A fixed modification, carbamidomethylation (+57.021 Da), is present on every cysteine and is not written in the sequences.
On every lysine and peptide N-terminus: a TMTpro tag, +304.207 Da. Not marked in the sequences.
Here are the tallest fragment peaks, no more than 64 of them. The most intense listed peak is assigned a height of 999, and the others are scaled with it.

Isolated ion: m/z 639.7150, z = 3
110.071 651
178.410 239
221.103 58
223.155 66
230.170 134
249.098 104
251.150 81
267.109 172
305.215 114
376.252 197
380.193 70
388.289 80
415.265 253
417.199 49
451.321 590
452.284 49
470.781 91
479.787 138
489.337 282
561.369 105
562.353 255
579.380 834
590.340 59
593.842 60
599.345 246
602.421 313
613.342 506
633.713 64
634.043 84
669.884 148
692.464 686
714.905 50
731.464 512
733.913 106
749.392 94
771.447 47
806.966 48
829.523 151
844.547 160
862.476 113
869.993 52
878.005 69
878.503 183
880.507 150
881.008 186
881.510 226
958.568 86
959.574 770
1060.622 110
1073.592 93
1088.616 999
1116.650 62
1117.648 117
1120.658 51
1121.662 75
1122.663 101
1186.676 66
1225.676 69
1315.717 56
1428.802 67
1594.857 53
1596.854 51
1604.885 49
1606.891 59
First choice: RRNVEEHLQK - 0.70; or RRNVEELHQK - 0.05
Interpreted peaks for the leading candidate:
- y1+ +K, 451.32
- y2+ +Q, 579.38
- y3+ +L, 692.46
- y4+ +H, 829.52
- y4++, 415.27
- y5+ +E, 958.57
- y5++, 479.79
- y7+ +VE, 1186.68
- y7++, 593.84
- b3+ +RRN, 731.46
- b5+ +VE, 959.57
- b6+ +E, 1088.62
- b7+ +H, 1225.68
- b7++, 613.34
- b8++ +L, 669.88
- b9++ +Q, 733.91
- y2-H2O+, 561.37
- y2-NH3+, 562.35
- y5-H2O++, 470.78
- a6+, 1060.62
- precursor-H2O+++, 633.71
- precursor-NH3+++, 634.04
- internal-HL-CO, 223.16
- internal-EH-H2O, 249.10
- internal-HL, 251.15
- internal-EH, 267.11
- internal-EHL, 380.19
- immonium H, 110.07
- cleaved tag, 305.22

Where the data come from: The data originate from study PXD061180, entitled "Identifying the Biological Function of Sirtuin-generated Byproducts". The sample comes from Homo sapiens. Sample details: strain: HCT116; material: cell lysate; extract: soluble fraction after 48-58 °C heat gradient; multiplexed treatments: water control, O-acetyl-ADP-ribose, ADP-ribose, nicotinamide, NAD, AMP (1 mM each). Cleavage enzyme: trypsin. The instrument in this experiment was Orbitrap Fusion Lumos; ions were fragmented by HCD.